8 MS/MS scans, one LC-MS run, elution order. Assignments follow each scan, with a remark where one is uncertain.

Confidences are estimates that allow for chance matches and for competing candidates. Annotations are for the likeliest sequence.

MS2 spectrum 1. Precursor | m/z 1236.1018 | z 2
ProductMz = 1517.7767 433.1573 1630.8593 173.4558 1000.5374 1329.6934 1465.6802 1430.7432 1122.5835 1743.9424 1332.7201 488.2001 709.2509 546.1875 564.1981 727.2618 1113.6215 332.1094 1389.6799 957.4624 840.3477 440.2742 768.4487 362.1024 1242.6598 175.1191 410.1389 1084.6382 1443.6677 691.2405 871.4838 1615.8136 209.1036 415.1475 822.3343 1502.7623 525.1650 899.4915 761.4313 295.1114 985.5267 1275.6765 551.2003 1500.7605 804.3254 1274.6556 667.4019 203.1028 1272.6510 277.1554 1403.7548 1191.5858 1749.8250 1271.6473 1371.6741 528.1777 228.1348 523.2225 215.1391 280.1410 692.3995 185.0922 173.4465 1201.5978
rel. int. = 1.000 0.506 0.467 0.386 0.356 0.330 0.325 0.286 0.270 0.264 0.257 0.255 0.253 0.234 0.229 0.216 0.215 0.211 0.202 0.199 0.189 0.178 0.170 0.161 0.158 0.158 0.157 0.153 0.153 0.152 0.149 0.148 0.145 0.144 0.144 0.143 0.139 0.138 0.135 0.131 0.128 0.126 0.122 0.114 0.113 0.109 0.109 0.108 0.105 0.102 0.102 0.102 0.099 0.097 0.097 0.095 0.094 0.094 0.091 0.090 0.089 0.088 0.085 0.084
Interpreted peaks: y3 +HRK at 440.2742; y5 +NI at 667.4019; y6 +T at 768.4487; y7 +M at 899.4915; y8 +T at 1000.5374; y9 +I at 1113.6215; y10 +E at 1242.6598; y11 +S at 1329.6934; y12 +T at 1430.7432; y13 +S at 1517.7767; y14 +I at 1630.8593; y15 +L at 1743.9424; b2 +TT at 203.1028; b4 +DD at 433.1573; b5 +M at 564.1981; b6 +Y at 727.2618; b7 +L at 840.3477; y13-NH3 at 1500.7605; b2-H2O at 185.0922; b4-H2O at 415.1475; b5-H2O at 546.1875; b6-H2O at 709.2509; b7-H2O at 822.3343; internal-IT at 215.1391; internal-NI at 228.1348; internal-YL at 277.1554; internal-MY at 295.1114; internal-TDD at 332.1094; internal-DDM at 362.1024; internal-DMY at 410.1389; internal-DMYL at 523.2225; internal-DDMY at 525.1650
Proposed peptide: TTDDMYLISTSEITMTNIHRK selected as M+1
Match confidence: 99%
Close rivals: none
Mods: none
Cleavages seen: 15 of 20

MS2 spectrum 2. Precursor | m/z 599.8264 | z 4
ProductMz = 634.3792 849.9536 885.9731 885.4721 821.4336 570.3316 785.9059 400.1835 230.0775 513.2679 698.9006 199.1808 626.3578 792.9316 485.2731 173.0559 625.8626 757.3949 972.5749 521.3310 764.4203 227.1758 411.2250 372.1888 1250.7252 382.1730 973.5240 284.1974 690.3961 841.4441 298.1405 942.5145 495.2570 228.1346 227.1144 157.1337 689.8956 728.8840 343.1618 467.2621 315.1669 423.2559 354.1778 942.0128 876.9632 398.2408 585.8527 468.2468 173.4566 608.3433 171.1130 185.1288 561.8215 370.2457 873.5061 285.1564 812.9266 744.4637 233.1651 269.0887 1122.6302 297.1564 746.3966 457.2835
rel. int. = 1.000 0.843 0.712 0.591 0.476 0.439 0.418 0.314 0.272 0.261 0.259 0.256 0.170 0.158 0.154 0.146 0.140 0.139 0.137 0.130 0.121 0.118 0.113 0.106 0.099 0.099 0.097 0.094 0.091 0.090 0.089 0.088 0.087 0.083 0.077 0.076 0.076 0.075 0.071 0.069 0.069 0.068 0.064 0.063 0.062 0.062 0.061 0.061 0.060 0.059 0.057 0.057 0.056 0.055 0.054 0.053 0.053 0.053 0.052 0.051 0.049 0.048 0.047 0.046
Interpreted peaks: y8++ at 521.3310; y9++ +E at 585.8527; y10++ +P at 634.3792; y10+++ at 423.2559; y11++ +E at 698.9006; y12++ +M at 764.4203; y13++ +G at 792.9316; y15++ +GG at 849.9536; y16++ +A at 885.4721; y17++ +I at 942.0128; b2 +DG at 173.0559; b3 +G at 230.0775; b4 +L at 343.1618; b5 +G at 400.1835; b6 +I at 513.2679; b7 +I at 626.3578; y10-NH3 at 1250.7252; y10-NH3++ at 625.8626; y11-H2O++ at 689.8956; y14-NH3++ at 812.9266; y15-NH3++ at 841.4441; y16-NH3++ at 876.9632; b5-H2O at 382.1730; b6-H2O at 495.2570; b7-H2O at 608.3433; a4 at 315.1669; a5 at 372.1888; a6 at 485.2731; internal-IA-CO at 157.1337; internal-GL at 171.1130; internal-IA at 185.1288; internal-II-CO at 199.1808; internal-II at 227.1758; internal-NI at 228.1346; internal-LGI at 284.1974; internal-GGLG at 285.1564; y11-H2O++ isotope at 690.3961; y16++ isotope at 885.9731; y17++ isotope at 942.5145
Proposed peptide: DGGLGIIAGGGMEPELLRENIRK selected as M+1
Match confidence: 99%
Close rivals: none
Mods: none
Cleavages seen: 13 of 22

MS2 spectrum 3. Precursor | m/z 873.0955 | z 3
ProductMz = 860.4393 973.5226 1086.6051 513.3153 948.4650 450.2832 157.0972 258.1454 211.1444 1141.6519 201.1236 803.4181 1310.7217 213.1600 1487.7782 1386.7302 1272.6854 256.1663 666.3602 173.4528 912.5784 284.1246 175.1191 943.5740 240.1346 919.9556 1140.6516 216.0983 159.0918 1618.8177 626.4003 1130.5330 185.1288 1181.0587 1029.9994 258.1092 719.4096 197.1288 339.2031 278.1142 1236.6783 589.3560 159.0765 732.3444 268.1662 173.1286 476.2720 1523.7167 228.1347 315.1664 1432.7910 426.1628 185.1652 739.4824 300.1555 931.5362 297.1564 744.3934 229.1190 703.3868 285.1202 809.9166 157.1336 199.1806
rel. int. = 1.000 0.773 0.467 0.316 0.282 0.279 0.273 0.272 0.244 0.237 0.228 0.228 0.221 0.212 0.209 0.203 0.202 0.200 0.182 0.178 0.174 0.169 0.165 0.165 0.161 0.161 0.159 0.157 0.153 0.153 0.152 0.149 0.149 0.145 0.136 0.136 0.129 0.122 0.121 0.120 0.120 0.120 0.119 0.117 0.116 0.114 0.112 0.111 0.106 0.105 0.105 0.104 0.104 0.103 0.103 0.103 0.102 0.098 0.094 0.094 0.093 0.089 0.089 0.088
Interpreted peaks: y3 +RFK at 450.2832; y5 +TD at 666.3602; y6 +H at 803.4181; y7 +G at 860.4393; y8 +I at 973.5226; y9 +I at 1086.6051; y10 +W at 1272.6854; y11 +N at 1386.7302; y12 +T at 1487.7782; y12++ at 744.3934; y13 +M at 1618.8177; y13++ at 809.9166; y15++ +GY at 919.9556; y16++ +G at 948.4650; y17++ +Y at 1029.9994; y20++ +GGS at 1130.5330; y21++ +T at 1181.0587; b2 +VG at 157.0972; b3 +V at 256.1663; b4-H2O at 339.2031; internal-TG at 159.0765; internal-VT-CO at 173.1286; internal-VT at 201.1236; internal-TN at 216.0983; internal-GVT-H2O at 240.1346; internal-GVT at 258.1454; internal-YGG at 278.1142; internal-GVTG at 315.1664; Imm-W at 159.0918
Proposed peptide: VGVTGGSYGGYMTNWIIGHTDRFK selected as M+1
Match confidence: 99%
Close rivals: none
Mods: none
Cleavages seen: 16 of 23

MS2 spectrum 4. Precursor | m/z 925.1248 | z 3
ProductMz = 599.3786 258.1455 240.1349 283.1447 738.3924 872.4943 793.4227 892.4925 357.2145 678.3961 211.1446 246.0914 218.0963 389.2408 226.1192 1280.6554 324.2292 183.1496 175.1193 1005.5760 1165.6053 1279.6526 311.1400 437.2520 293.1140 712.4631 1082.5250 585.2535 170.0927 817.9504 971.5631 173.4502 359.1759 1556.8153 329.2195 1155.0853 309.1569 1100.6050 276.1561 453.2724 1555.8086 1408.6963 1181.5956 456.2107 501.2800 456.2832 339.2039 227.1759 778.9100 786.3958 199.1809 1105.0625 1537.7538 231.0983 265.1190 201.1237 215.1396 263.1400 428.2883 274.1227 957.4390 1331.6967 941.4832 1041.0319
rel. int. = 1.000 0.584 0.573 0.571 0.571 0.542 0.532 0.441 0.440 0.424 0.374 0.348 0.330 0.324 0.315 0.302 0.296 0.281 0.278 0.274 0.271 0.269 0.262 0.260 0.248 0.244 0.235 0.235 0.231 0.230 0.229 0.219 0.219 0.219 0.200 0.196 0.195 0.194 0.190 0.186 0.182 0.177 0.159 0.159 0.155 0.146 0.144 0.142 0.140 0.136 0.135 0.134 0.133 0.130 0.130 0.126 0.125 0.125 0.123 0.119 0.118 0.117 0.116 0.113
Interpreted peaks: y1 +R at 175.1193; y3 +YV at 437.2520; y5 +QI at 678.3961; y6 +D at 793.4227; y7 +V at 892.4925; y8 +L at 1005.5760; y9 +C(cam) at 1165.6053; y10 +N at 1279.6526; y11 +E at 1408.6963; b2 +IL at 227.1759; a2 at 199.1809; y10 isotope at 1280.6554
Proposed peptide: ILTGKM(ox)HKFYEENC(cam)LVDQIYVR selected as M+1
Match confidence: 85%
Close rivals: ILTGKM(ox)HKFYEEN(deam)C(cam)LVDQIYVR (confidence 5%)
The 1 Da shift has two readings: isotope or deamidation.
Mods: oxidation on M6 and carbamidomethylation on C14
Cleavages seen: 10 of 21

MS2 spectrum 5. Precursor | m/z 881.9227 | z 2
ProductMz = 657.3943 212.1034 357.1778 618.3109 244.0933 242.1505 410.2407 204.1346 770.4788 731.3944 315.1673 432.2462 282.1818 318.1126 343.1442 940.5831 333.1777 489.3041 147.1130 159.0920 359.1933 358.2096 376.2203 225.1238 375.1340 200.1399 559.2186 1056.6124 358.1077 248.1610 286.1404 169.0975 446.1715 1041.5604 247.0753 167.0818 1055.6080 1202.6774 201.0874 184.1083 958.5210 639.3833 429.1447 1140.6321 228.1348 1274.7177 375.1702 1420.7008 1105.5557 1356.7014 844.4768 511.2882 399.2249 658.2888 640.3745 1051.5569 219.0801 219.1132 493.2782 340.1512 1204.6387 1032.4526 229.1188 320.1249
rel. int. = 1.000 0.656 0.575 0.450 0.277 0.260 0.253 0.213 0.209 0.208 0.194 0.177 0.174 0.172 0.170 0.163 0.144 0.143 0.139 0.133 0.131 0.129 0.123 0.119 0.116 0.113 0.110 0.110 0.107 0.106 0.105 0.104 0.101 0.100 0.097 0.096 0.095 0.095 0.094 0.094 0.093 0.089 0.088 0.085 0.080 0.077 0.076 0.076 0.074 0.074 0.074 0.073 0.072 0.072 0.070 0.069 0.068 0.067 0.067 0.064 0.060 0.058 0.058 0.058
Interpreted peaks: y1 +K at 147.1130; y2 +G at 204.1346; y3 +E at 333.1777; y4 +V at 432.2462; y6 +GE at 618.3109; y7 +I at 731.3944; y8 +L at 844.4768; y9 +N at 958.5210; y10 +M(ox) at 1105.5557; y13 +SEV at 1420.7008; b2 +PN at 212.1034; b3 +M at 343.1442; b5 +SE at 559.2186; b6 +V at 658.2888; b9 +M(ox)NL at 1032.4526; y3-H2O at 315.1673; y10-CH4SO at 1041.5604; y11-CH4SO at 1140.6321; y13-CH4SO at 1356.7014; a2 at 184.1083; internal-GEV at 286.1404; internal-M(ox)NL at 375.1702; internal-IGEV at 399.2249
Proposed peptide: PNMSEVM(ox)NLIGEVEGK
Match confidence: 99%
Close rivals: none
Mods: oxidation on M7
Cleavages seen: 12 of 15

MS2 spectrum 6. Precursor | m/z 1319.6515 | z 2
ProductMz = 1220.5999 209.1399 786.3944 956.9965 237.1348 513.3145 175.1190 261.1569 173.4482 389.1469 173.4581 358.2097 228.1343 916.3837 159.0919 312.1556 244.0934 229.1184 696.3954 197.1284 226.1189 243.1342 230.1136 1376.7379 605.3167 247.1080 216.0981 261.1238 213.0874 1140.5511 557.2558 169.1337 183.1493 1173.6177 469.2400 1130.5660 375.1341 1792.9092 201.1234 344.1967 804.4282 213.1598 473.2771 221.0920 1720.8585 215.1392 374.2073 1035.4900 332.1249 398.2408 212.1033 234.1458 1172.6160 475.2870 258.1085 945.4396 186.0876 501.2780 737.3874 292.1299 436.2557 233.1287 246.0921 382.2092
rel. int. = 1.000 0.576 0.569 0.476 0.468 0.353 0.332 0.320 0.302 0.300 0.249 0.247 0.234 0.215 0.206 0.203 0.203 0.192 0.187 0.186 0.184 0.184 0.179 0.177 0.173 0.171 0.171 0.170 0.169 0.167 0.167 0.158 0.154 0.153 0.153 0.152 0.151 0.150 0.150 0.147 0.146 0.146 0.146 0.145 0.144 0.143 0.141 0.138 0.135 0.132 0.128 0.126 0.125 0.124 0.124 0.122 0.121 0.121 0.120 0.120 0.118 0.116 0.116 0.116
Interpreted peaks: y2 +NK at 261.1569; y4 +TI at 475.2870; y6 +FD at 737.3874; b2 +HV at 237.1348; a2 at 209.1399
Proposed peptide: HVPVKEEIYQAAFQEMFDTINK selected as M+1
Match confidence: 15%
Close rivals: HVPVKEEIYQAAFQ(deam)EMFDTINK (confidence 10%); HVPVKEEIYQ(deam)AAFQEMFDTINK (confidence 10%); something unlisted (confidence 65%)
The 1 Da shift has two readings: isotope or deamidation.

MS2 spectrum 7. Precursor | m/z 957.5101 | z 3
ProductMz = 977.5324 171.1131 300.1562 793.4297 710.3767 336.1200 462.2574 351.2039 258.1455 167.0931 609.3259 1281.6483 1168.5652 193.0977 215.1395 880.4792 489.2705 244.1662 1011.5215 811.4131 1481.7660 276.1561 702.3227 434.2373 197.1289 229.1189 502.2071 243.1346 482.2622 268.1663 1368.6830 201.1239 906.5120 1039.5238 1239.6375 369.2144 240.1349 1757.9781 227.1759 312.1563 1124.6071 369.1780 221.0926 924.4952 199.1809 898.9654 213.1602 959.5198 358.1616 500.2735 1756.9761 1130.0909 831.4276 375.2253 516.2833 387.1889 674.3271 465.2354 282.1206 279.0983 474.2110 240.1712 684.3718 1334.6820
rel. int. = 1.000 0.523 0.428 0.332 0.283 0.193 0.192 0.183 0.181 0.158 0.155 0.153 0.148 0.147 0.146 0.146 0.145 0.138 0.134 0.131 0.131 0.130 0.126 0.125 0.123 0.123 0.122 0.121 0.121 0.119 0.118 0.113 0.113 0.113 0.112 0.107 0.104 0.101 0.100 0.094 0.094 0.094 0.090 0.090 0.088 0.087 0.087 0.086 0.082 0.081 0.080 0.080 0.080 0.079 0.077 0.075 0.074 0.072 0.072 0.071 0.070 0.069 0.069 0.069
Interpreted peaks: y2 +EK at 276.1561; y3 +V at 375.2253; y4 +S at 462.2574; y5 +F at 609.3259; y6 +T at 710.3767; y8 +GI at 880.4792; y9 +P at 977.5324; y9++ at 489.2705; y12 +DEI at 1334.6820; y16 at 1756.9761; b2 +GL at 171.1131; b3 +E at 300.1562; b5 +IS at 500.2735; y2-H2O at 258.1455; y9-H2O at 959.5198; b5-H2O at 482.2622; internal-GY-CO at 193.0977; internal-PV at 197.1289; internal-II-CO at 199.1809; internal-IS at 201.1239; internal-VI at 213.1602; internal-IT at 215.1395; internal-GY at 221.0926; internal-II at 227.1759; internal-ID at 229.1189; internal-LE at 243.1346; internal-IPG at 268.1663; internal-SH(cam) at 282.1206; internal-IDE at 358.1616; internal-PGIT at 369.2144; internal-GYSH(cam) at 502.2071; internal-PGITF at 516.2833; y16 isotope at 1757.9781
Proposed peptide: GLEISLGYSH(cam)PVIIDEIPGITFSVEK
Match confidence: 30%
Close rivals: something unlisted (confidence 70%)

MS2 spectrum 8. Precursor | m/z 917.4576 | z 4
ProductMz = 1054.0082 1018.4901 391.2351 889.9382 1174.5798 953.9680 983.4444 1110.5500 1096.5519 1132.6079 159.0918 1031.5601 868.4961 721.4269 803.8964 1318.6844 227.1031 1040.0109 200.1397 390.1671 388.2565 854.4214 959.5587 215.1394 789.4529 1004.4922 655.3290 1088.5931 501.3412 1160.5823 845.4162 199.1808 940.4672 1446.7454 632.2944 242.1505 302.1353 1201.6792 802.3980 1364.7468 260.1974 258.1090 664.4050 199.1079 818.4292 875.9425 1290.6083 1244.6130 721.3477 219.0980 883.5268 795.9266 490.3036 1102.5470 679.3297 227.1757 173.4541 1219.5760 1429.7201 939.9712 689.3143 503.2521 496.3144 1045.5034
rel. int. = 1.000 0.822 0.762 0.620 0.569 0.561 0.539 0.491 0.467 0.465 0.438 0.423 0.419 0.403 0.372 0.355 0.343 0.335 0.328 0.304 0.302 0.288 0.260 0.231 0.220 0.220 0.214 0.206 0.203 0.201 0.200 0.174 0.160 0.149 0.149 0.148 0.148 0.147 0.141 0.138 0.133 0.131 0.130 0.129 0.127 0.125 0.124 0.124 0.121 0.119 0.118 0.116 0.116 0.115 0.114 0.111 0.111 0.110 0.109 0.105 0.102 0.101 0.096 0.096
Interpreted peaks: y2 +IK at 260.1974; y4 +GA at 388.2565; y5 +L at 501.3412; y6 +Y at 664.4050; y7 +G at 721.4269; y8 +F at 868.4961; y9 +Y at 1031.5601; y10 +T at 1132.6079; y11 +W at 1318.6844; y12 +Q at 1446.7454; b7 at 721.3477; b9 +FD at 983.4444; b12++ +IGR at 655.3290; b15++ +PAE at 803.8964; b16++ +T at 854.4214; b17++ +A at 889.9382; b18++ +Q at 953.9680; b19++ +E at 1018.4901; b19+++ at 679.3297; b20++ +A at 1054.0082; b21++ +I at 1110.5500; b22++ +Q at 1174.5798; b23+++ +W at 845.4162; y12-NH3 at 1429.7201; b20-NH3++ at 1045.5034; internal-IQ at 242.1505; internal-QE at 258.1090; internal-AET at 302.1353; Imm-W at 159.0918
Proposed peptide: RMAAAYGFDIGRPAETAQEAIQWTYFGYLGAIK selected as M+1
Match confidence: 98%
Close rivals: none
Mods: none
Cleavages seen: 19 of 32

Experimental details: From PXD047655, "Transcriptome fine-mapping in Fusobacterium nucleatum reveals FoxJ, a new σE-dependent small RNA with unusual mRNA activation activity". The sample was obtained from Fusobacterium nucleatum subsp. nucleatum ATCC 23726. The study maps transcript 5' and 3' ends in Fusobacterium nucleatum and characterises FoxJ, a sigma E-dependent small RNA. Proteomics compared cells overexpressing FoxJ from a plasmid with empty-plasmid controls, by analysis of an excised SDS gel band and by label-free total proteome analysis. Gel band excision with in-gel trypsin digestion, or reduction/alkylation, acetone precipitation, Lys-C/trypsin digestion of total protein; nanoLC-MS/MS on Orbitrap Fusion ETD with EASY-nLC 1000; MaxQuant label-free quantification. Conditions of this sample: strain: ATCC 23726; material: cells; genome: NZ_CP028109.1. Digestion was done with trypsin. Mass spectrometer: Orbitrap Fusion. Fragmentation method: HCD.